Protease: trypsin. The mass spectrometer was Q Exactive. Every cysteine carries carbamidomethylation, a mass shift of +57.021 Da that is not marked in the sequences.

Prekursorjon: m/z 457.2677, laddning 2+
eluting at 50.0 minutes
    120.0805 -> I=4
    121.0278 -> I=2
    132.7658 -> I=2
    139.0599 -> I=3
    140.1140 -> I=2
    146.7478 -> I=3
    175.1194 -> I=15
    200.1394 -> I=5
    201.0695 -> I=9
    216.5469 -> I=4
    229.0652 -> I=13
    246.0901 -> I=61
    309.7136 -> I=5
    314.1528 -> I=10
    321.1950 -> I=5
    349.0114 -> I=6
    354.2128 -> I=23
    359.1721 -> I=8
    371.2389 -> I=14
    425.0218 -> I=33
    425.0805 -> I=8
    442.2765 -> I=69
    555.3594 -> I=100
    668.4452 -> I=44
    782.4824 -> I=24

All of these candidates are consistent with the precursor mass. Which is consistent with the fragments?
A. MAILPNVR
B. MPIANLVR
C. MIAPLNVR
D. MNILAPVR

The answer is D, MNILAPVR.

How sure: 99%
Annotation: y5 = 555.3594, y4 = 442.2765, b2 = 246.0901, y6 = 668.4452, y7 = 782.4824, y3-NH3 = 354.2128, y1 = 175.1194, y3 = 371.2389, b2-NH3 = 229.0652, b3 = 359.1721